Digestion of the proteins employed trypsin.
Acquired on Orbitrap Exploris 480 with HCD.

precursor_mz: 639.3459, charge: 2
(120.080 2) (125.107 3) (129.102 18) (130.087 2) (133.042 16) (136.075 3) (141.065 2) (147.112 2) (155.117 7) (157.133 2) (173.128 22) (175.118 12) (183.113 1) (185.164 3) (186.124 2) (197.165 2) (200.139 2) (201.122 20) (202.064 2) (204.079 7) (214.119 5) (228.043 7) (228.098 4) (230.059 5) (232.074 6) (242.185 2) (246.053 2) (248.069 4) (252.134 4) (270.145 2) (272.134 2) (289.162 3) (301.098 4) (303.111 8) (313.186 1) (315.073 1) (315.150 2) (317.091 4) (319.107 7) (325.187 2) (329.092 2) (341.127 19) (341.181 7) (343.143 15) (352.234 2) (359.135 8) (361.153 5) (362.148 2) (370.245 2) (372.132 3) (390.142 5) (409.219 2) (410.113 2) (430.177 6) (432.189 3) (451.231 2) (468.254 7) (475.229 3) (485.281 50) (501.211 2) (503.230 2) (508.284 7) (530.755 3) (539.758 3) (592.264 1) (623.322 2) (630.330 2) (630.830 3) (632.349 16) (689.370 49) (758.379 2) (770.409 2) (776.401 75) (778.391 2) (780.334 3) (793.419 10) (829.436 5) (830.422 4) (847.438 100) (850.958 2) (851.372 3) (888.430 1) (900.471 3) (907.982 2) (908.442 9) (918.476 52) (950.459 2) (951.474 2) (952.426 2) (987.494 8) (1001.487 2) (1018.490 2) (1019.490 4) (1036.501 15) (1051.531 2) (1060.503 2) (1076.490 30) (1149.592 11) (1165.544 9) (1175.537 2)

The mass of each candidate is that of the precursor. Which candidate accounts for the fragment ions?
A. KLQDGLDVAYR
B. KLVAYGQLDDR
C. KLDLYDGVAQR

Answer: A
b and y ions matched to peaks: 12 for A, 4 for B and 4 for C.

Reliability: almost certain
Assignments:
imm Y	136.08
y1	175.12
b2	242.19
b3-H2O	352.23
b3	370.25
y3	409.22
b4-NH3	468.25
b4	485.28
y4	508.28
y5	623.32
precursor-H2O++	630.33
precursor-NH3++	630.83
b7	770.41
y7-NH3	776.40
y7	793.42
y8	908.44
y9-H2O	1018.49
y9-NH3	1019.49
y9	1036.50
y10	1149.59